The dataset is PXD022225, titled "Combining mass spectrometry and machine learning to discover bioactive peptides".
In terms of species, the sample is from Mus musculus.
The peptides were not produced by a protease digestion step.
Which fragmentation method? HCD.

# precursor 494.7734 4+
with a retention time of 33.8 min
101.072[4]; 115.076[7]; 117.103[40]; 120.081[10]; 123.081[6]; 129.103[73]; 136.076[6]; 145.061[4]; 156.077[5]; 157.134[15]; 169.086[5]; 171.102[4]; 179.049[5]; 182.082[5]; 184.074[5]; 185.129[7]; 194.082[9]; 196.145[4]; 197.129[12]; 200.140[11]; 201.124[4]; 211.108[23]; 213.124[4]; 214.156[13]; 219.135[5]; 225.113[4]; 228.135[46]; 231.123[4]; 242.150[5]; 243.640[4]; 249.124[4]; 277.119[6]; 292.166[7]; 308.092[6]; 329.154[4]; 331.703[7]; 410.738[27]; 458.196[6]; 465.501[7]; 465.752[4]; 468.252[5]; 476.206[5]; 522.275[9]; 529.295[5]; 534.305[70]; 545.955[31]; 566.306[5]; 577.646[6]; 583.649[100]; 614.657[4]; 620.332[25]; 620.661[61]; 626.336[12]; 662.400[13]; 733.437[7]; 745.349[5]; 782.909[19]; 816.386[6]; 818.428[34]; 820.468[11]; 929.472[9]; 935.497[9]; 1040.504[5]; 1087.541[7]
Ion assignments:
182.08	y1 +Y
534.31	y4 +PRV
662.40	y5 +K
331.70	y5 2+
733.44	y6 +A
820.47	y7 +S
410.74	y7 2+
935.50	y8 +D
468.25	y8 2+
782.91	y14 2+
522.28	y14 3+
818.43	y15 2+ +A
545.96	y15 3+
583.65	y16 3+ +L
626.34	y17 3+ +Q
228.14	b2 +VQ
211.11	b2-NH3
200.14	a2
157.13	int LA-CO
185.13	int LA
214.16	int QL-CO
242.15	int QL
101.07	Imm-Q
136.08	Imm-Y
Proposed sequence: VQLAGTRESVDSAKPRVY [confident, 99%]
PTMs: none; Monoisotopic mass: 1975.0487 Da; Error: +8.0 ppm; Intensity explained: 55%; Backbone bonds with an ion: 10 of 17; Source protein: Vasopressin-neurophysin 2-copeptin (Avp, P35455); Residues: 151-168; Organism: Mus musculus; Neutral mass: 1975.064 Da